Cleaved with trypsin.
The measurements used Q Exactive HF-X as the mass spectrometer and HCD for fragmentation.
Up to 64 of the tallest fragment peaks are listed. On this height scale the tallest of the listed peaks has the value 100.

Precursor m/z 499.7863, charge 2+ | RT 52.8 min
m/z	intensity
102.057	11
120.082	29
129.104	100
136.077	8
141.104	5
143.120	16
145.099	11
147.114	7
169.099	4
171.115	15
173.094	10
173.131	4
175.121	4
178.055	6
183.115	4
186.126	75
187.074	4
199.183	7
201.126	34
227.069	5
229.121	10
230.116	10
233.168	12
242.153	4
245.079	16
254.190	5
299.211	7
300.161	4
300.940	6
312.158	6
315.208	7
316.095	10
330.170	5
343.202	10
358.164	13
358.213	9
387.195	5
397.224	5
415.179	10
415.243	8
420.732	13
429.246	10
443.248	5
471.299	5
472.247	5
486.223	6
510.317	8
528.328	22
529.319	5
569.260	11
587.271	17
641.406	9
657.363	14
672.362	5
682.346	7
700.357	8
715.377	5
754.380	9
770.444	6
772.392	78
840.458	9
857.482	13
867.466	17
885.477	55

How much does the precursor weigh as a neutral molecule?
Neutral mass: 997.558 Da; formula: (m/z − 1.00728) × 2.

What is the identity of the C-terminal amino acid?
Lysine (K).

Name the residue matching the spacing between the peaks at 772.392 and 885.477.
The interval measures 113.085 and matches leucine or isoleucine (L/I), residue mass 113.084.

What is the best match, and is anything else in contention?
#1 IIEGDVPQK (90%)

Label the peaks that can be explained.
129.104 y1-H2O | 772.392 y7 | 885.477 y8 | 867.466 y8-H2O | 102.057 imm. E | 415.179 IEGD internal | 754.380 y7-H2O | 199.183 a2 | 147.114 y1 | 471.299 y4

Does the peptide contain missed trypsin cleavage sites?
It has none.

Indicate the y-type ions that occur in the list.
y1, y4, y7 and y8.

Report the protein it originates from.
ATP-dependent Clp protease ATP-binding subunit (RAK27_07460, A0AAW9K242, Carnobacterium maltaromaticum), residues 166 to 174.

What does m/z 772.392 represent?
Assignment for m/z 772.392: y7, i.e. the last 7 residues (EGDVPQK), charge 1+.